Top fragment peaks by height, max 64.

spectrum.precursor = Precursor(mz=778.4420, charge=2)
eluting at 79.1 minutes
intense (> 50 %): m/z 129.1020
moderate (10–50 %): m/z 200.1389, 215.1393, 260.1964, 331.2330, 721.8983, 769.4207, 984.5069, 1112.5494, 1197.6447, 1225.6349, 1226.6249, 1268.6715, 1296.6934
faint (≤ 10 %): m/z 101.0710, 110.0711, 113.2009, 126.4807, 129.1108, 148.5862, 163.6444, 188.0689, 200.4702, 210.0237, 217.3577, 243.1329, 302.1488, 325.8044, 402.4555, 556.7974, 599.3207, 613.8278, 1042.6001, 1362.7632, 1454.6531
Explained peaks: y2+ 260.1964, y3+ 331.2330, y10+ 1042.6001, b2+ 243.1329, b10+ 984.5069, b11+ 1112.5494, b11++ 556.7974, b12+ 1225.6349, b13+ 1296.6934, a2+ 215.1393, Imm-Q 101.0710
Candidate sequences: {"ELTGLARGGEQLAKL": "90%"}
Explained intensity: 38%; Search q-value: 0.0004; Observed mass: 1554.869 Da; Order taken from the database: E1-L2, T3-L5, A6-E10, K14-L15

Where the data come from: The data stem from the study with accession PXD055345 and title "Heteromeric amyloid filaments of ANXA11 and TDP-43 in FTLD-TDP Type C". Sample source (organism): Homo sapiens. Conditions of this sample: material: prefrontal cortex, sarkosyl-insoluble filament extract; clinical group: FTLD-TDP type C; extract: sarkosyl-insoluble, chymotrypsin digest; fraction: 5. The protein sample was treated with chymotrypsin for digestion. The instrument was Q Exactive Plus, and the fragmentation method was HCD.